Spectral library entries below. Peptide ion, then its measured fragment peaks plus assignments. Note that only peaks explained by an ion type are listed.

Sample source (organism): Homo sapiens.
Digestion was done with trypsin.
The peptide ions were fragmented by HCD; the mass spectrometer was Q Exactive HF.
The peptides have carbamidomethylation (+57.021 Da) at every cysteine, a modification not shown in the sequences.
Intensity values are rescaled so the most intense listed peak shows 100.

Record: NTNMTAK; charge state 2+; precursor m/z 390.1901
104.053	5	M immonium
129.102	57	y1-H2O
130.086	39	y1-NH3
147.113	100	y1
188.103	10	a2
198.088	4	b2-H2O
199.073	3	b2-NH3
201.123	3	y2-NH3
216.097	9	b2
218.150	17	y2
319.199	15	y3
381.186	3	precursor-H2O²⁺
450.238	13	y4
547.258	5	y5-NH3
564.282	14	y5
665.325	6	y6
Reliability: firm, 99%

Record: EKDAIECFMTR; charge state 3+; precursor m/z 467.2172
102.055	30	a1
104.053	10	M immonium
120.081	100	F immonium
133.043	23	C(cam) immonium
158.092	10	y1-NH3
175.121	51	y1
240.135	15	b2-H2O
259.141	10	y2-NH3
276.167	23	y2
355.161	9	b3-H2O
407.207	48	y3
426.197	16	b4-H2O
539.282	13	b5-H2O
554.276	54	y4
714.302	34	y5
Reliability: firm, 99%